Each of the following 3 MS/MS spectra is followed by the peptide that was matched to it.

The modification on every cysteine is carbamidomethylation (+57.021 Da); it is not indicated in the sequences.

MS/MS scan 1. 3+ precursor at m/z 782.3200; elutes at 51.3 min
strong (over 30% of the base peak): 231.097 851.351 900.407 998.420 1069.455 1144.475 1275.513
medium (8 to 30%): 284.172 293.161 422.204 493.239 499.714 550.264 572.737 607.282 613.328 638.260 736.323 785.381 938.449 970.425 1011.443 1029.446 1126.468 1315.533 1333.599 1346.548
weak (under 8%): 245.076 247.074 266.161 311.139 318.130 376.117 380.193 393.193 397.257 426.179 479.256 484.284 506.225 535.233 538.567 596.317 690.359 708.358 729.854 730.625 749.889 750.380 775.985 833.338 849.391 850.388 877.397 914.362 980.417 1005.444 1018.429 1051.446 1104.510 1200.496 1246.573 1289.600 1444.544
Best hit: [Carbamyl]-LHEAGGEDFAMDEDGDESIHK 90%
Assignments:
a2 266.161
y2 284.172
int(MDE) 376.117
y7(2+) 393.193
y3 397.257
y4 484.284
y9-18(2+) 506.225
y10(2+) 572.737
y5 613.328
y11(2+) 638.260
y7 785.381
y8 900.407
y9-18 1011.443
y9 1029.446
y10-18 1126.468
y10 1144.475
y11 1275.513
y12 1346.548

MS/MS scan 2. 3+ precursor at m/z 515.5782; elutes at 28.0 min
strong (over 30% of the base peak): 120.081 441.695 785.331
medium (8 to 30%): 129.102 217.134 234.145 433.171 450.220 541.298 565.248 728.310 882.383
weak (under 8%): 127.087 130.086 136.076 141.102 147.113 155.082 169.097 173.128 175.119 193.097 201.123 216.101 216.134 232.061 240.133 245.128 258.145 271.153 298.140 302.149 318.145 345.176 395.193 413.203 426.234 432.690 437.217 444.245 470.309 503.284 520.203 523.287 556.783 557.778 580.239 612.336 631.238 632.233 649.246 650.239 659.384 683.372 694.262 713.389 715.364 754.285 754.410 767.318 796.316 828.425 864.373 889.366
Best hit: [Carbamyl]-STKRFPGYDSESK 90%
Assignments:
imm F 120.081
int(PG-28) 127.087
y1-18 129.102
y1-17 130.086
imm Y 136.076
y1 147.113
int(PG) 155.082
y2-18 216.134
int(FP-28) 217.134
y2 234.145
int(FP) 245.128
int(FPG) 302.149
int(PGY) 318.145
y3-18 345.176
y8-18(2+) 432.690
int(PGYD) 433.171
y8(2+) 441.695
y4 450.220
int(PGYDS) 520.203
y5 565.248
int(PGYDSE) 649.246
y6 728.310
y7-18 767.318
y7 785.331
y8-18 864.373
y8 882.383

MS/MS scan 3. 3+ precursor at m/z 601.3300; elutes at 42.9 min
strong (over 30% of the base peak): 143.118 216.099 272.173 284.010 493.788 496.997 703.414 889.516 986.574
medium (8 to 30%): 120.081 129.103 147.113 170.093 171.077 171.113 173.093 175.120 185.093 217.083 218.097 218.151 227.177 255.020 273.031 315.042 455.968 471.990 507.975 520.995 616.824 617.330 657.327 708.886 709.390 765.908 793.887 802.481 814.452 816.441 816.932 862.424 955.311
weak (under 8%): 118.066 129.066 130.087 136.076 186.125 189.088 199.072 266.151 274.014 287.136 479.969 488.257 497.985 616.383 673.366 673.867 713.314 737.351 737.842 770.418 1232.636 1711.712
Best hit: [Acetyl]-ETLSKTNPSVSSLLQR 90%
Assignments:
y1 175.120
y9(2+) 493.788
y5 616.383
y6 703.414
y7 802.481
y8 889.516
y9 986.574

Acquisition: The sample derives from Homo sapiens. Fragmentation type: HCD.